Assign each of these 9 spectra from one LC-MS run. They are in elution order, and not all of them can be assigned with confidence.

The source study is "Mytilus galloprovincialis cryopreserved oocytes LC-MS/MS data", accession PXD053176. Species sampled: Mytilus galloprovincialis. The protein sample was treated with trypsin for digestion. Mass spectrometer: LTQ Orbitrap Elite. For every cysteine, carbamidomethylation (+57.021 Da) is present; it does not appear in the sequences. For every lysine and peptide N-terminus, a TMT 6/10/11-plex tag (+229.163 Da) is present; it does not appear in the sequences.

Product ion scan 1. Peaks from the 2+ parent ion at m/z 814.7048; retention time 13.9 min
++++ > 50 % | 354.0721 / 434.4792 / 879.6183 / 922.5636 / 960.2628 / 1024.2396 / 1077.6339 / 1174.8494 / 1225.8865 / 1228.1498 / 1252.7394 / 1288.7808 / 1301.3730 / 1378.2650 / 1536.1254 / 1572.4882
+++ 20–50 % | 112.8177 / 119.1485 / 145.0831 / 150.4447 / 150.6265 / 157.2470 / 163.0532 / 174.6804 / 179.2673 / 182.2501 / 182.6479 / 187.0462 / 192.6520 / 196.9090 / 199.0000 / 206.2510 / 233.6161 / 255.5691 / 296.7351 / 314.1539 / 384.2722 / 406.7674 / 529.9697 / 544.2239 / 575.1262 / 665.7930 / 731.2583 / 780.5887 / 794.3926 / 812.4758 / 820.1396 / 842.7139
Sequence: no reliable match

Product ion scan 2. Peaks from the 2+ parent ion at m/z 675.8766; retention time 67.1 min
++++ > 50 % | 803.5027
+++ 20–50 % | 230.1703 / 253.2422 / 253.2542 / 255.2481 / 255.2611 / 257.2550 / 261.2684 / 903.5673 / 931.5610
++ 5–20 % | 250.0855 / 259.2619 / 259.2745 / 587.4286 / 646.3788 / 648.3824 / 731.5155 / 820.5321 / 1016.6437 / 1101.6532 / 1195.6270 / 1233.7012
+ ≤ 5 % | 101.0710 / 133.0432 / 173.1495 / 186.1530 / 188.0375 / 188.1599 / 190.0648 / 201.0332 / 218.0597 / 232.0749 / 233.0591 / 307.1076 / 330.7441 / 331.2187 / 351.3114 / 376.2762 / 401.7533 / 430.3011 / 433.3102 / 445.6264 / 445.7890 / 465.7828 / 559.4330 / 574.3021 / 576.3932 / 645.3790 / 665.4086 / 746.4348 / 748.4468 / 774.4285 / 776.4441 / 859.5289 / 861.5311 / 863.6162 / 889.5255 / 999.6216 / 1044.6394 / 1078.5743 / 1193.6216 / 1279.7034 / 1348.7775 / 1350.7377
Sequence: KTDQIGCA
Estimated confidence: uncertain, 55%
Ions assigned:
| m/z | ion |
|---|---|
| 101.0710 | imm(Q) |
| 133.0432 | imm(C(cam)) |
| 230.1703 | tag ion |
| 232.0749 | y2-H2O |
| 250.0855 | y2 |
| 307.1076 | y3 |
| 559.4330 | a1 |
| 587.4286 | b1 |
| 803.5027 | b3 |
| 903.5673 | a4 |
| 931.5610 | b4 |
| 1016.6437 | a5 |
| 1044.6394 | b5 |
| 1350.7377 | p |

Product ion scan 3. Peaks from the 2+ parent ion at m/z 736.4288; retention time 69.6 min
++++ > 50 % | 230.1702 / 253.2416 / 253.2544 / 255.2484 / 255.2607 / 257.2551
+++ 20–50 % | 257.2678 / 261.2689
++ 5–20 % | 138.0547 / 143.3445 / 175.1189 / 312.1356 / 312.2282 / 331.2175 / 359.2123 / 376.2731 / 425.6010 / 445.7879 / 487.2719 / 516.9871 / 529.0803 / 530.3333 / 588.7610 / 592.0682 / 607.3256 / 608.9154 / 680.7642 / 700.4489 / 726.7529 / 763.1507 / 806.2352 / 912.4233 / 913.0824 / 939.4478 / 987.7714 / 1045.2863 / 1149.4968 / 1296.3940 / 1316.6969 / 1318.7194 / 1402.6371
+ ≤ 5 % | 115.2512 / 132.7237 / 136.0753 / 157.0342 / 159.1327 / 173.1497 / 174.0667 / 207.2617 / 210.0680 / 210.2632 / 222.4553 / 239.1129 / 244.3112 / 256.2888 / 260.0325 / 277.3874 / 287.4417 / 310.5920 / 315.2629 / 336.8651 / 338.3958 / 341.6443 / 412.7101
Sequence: no peptide assigned

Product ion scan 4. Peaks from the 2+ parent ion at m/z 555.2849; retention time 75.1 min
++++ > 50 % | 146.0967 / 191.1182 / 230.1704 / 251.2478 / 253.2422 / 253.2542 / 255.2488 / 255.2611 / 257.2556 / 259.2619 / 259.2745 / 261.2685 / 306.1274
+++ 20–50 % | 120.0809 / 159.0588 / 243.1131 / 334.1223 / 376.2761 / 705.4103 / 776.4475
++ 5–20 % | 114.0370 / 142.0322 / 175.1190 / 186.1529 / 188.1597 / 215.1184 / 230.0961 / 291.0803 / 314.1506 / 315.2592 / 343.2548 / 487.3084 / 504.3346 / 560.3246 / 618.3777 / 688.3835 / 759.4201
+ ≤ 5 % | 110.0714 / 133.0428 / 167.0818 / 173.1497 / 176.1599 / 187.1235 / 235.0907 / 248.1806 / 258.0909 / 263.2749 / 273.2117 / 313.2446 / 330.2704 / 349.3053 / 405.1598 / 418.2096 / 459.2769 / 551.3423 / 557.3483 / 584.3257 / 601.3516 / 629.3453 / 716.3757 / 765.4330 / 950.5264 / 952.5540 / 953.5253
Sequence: no reliable match

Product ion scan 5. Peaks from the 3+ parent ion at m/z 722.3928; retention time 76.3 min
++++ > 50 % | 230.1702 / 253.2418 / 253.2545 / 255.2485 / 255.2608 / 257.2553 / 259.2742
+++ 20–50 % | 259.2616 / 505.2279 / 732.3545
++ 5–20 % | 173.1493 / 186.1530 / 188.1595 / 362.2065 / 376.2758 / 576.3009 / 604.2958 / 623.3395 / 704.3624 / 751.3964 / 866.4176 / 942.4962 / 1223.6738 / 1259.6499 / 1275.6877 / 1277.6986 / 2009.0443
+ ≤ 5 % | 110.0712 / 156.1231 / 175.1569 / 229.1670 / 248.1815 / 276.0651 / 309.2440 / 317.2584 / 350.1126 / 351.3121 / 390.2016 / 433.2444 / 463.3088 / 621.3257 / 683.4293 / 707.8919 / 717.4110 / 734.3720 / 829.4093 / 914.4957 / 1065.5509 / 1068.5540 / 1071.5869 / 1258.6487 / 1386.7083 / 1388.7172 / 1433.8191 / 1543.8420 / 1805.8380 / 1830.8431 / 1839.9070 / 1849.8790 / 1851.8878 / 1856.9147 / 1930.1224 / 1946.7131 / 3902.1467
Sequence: CDVQTGAWRRAATSK
Estimated confidence: favoured, 80%
Ions assigned:
| m/z | ion |
|---|---|
| 230.1702 | tag ion |
| 362.2065 | a1 |
| 376.2758 | y1 |
| 390.2016 | b1 |
| 463.3088 | y2 |
| 505.2279 | b2 |
| 576.3009 | a3 |
| 604.2958 | b3 |
| 704.3624 | a4 |
| 717.4110 | y11^2 |
| 732.3545 | b4 |
| 1433.8191 | y11 |

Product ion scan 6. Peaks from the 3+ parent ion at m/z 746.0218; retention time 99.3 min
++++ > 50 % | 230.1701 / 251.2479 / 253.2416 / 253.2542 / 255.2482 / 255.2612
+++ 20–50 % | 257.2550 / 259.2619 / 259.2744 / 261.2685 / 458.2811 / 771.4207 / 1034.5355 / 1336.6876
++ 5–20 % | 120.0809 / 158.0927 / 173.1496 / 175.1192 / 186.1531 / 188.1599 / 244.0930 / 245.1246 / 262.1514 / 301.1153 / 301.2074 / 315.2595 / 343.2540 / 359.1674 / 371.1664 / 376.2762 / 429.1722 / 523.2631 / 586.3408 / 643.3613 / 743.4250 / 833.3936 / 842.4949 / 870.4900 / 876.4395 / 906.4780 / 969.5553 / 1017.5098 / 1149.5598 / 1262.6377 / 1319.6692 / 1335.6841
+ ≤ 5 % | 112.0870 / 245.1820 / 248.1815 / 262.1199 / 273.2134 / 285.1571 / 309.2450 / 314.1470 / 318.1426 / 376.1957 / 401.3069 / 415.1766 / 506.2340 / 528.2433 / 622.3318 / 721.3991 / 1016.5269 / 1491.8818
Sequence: unknown
Some peaks fit a peptide that may have been co-isolated: IDQGQVVFNSR [z=2] - y1 175.1192, y2 262.1514, y3 376.1957, b2 458.2811, y4 523.2631, b3 586.3408, y5 622.3318, b4 643.3613, y6 721.3991, b5 771.4207, b6 870.4900, y8 906.4780, b7 969.5553, y9 1034.5355, y10 1149.5598

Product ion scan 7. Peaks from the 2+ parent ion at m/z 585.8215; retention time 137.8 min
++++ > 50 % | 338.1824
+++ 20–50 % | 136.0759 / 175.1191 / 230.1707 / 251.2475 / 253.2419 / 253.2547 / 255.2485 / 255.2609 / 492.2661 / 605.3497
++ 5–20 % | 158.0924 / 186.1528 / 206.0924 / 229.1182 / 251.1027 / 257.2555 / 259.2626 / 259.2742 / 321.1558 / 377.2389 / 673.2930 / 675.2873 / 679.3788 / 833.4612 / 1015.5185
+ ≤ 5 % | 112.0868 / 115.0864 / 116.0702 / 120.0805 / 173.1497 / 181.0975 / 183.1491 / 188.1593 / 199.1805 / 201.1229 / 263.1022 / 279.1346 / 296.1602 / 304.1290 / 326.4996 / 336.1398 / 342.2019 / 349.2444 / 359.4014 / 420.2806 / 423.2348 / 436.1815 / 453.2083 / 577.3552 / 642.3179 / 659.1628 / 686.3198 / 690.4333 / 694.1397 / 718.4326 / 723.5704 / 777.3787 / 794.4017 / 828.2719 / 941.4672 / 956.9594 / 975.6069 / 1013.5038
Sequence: FDLIDYR
Estimated confidence: favoured, 80%
Ions assigned:
| m/z | ion |
|---|---|
| 112.0868 | imm(R-NH3) |
| 120.0805 | imm(F) |
| 136.0759 | imm(Y) |
| 158.0924 | y1-NH3 |
| 175.1191 | y1 |
| 201.1229 | DL-CO internal |
| 229.1182 | DL internal |
| 230.1707 | tag ion |
| 321.1558 | y2-NH3 |
| 338.1824 | y2 |
| 342.2019 | DLI internal |
| 349.2444 | a1 |
| 377.2389 | b1 |
| 436.1815 | y3-NH3 |
| 453.2083 | y3 |
| 492.2661 | b2 |
| 577.3552 | a3 |
| 605.3497 | b3 |
| 679.3788 | y5 |
| 718.4326 | b4 |
| 777.3787 | y6-NH3 |
| 794.4017 | y6 |
| 833.4612 | b5 |

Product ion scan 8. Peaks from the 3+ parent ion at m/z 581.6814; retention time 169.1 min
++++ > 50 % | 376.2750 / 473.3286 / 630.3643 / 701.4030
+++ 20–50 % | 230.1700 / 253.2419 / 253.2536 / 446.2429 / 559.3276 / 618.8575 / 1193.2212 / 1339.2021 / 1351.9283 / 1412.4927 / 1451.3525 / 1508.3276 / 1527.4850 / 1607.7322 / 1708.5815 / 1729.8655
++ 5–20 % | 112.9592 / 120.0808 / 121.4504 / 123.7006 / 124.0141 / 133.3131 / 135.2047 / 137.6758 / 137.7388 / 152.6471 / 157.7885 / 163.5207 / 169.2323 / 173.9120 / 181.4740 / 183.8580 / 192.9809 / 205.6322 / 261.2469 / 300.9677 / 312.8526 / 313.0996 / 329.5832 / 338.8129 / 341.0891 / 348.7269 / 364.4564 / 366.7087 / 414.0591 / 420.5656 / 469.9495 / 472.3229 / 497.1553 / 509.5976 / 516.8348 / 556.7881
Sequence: SELAALVEDLPK
Estimated confidence: probable, 85%
Ions assigned:
| m/z | ion |
|---|---|
| 230.1700 | tag ion |
| 376.2750 | y1 |
| 446.2429 | b2 |
| 473.3286 | y2 |
| 559.3276 | b3 |
| 630.3643 | b4 |
| 701.4030 | b5 |

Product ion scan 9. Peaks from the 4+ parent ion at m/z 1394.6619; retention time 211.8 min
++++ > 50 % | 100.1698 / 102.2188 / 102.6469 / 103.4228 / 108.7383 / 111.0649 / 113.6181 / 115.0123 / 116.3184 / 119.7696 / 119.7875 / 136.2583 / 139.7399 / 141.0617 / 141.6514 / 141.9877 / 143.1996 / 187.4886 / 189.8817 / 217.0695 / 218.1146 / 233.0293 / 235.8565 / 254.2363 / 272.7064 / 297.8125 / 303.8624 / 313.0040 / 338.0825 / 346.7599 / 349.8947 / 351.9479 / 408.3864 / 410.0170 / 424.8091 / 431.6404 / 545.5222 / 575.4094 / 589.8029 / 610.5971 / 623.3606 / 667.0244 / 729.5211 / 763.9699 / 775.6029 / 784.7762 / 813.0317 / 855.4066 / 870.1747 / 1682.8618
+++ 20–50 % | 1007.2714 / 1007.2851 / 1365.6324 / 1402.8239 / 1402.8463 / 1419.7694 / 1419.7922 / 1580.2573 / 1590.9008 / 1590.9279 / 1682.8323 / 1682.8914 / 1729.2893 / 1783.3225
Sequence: unknown